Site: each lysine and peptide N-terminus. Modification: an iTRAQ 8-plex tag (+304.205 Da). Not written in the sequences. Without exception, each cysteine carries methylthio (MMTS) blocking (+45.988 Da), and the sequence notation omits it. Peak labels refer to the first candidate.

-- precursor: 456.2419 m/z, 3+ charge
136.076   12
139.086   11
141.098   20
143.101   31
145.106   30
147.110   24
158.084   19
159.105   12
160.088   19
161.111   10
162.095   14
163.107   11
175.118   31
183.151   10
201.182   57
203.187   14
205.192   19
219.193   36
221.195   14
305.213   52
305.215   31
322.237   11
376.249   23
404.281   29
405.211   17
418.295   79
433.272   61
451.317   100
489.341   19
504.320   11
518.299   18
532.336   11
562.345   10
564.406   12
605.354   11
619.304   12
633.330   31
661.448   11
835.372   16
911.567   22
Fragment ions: 433.272 = b1; 305.213 = intact tag; 633.330 = y5; 175.118 = y1; 518.299 = y4; 405.211 = y3; 835.372 = y7; 532.336 = b2
Top candidate: QVSDDLTER
Match confidence: very high
Calculated mass: 1365.7043 Da
Source protein: Prohibitin 1 (PHB1, P35232)
Neutral mass: 1365.704 Da

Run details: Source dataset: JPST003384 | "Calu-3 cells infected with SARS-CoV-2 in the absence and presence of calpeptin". Origin (species): Homo sapiens. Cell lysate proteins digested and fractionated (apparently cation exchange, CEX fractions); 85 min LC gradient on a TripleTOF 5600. Sample details: strain: Calu-3; material: cells. The digestion used trypsin. The spectra were recorded on TripleTOF 5600.